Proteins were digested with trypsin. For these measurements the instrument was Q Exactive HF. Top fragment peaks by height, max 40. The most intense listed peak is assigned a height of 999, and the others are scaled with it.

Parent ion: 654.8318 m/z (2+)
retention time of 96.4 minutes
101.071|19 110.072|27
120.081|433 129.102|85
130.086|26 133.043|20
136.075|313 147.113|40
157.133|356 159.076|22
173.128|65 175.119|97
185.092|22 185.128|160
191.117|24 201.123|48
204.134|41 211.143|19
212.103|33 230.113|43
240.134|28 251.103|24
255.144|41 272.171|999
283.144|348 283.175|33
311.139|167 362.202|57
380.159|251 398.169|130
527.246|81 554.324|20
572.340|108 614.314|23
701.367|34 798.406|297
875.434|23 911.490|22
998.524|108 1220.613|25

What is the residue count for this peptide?
11 residues in total.

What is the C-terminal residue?
R, arginine.

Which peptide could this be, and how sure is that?
1) FYSLPSLNDPR [99%]

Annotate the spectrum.
120.081 (immonium F), 136.075 (immonium Y), 173.128 (int. SL-CO), 175.119 (y_1), 185.092 (int. PS), 201.123 (int. SL), 211.143 (int. LP), 251.103 (int. YS), 255.144 (y_2-NH3), 272.171 (y_2), 283.144 (a_2), 311.139 (b_2), 380.159 (b_3-H2O), 398.169 (b_3), 527.246 (int. PSLND), 798.406 (y_7), 911.490 (y_8), 998.524 (y_9)